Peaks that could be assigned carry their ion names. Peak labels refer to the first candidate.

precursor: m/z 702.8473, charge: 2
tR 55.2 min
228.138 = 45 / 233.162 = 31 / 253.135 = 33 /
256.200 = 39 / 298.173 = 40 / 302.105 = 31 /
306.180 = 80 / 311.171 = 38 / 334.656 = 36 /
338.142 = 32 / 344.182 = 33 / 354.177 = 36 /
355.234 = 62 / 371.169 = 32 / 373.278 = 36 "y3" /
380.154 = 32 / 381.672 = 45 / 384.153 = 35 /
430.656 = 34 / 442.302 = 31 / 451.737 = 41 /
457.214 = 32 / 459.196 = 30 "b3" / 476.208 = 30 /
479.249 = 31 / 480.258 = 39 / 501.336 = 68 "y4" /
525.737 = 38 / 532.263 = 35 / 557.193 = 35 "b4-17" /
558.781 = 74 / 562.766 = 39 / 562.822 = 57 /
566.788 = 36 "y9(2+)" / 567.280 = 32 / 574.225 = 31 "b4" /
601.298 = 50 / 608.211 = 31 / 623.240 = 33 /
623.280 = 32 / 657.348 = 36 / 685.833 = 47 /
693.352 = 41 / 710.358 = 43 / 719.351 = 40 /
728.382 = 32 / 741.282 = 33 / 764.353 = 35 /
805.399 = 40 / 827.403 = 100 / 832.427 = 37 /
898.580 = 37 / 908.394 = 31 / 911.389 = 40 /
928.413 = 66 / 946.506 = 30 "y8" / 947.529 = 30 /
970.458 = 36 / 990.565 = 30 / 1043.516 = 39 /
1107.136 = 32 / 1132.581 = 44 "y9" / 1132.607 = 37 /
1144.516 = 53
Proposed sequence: (cam)-NTWDC(cam)GLQILK (35%); alternatively something else (65%)
Precursor neutral mass: 1403.680 Da

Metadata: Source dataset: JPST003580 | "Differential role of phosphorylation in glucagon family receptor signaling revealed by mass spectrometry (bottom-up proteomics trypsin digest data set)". The sample originates from Homo sapiens. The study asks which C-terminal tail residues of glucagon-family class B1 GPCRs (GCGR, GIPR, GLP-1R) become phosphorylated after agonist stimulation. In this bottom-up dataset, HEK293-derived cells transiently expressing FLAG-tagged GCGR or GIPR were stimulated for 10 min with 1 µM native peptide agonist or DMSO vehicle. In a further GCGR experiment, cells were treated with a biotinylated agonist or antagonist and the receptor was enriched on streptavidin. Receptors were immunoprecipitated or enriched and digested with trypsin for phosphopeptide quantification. Peptides were generated by digestion with trypsin.